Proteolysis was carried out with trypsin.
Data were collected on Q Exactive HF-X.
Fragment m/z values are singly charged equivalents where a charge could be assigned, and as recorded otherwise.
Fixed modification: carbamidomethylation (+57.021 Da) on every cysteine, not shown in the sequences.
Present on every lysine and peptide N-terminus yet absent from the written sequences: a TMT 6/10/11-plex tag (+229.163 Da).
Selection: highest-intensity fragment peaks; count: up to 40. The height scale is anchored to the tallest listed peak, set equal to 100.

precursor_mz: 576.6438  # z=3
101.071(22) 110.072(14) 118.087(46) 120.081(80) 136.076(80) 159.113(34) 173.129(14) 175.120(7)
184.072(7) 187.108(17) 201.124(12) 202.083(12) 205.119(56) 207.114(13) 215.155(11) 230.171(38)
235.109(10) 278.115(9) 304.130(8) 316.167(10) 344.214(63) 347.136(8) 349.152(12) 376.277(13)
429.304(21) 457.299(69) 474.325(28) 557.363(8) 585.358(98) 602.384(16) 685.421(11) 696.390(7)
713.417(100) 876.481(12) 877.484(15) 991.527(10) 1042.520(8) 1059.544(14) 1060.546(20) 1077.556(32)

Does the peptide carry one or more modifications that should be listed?
No, none.

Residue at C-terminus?
Valine, symbol V.

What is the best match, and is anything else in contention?
- NIQQYNSFVSLSV (prob. 99%)

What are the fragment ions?
immonium Q: 101.07
y1: 118.09
immonium F: 120.08
immonium Y: 136.08
int. SL-CO: 173.13
int. NS-H2O: 184.07
y2-H2O: 187.11
int. SL: 201.12
int. NS: 202.08
y2: 205.12
int. SF-CO: 207.11
whole tag: 230.17
int. SF: 235.11
int. YN: 278.12
b1: 344.21
int. NSF: 349.15
a2: 429.30
b2: 457.30
a3: 557.36
b3: 585.36
a4: 685.42
b4-NH3: 696.39
b4: 713.42
b5: 876.48
b7-H2O: 1059.54
b7: 1077.56

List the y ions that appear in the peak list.
y1 and y2.

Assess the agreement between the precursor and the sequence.
The calculated m/z is 576.6437, so the error is +0.2 ppm.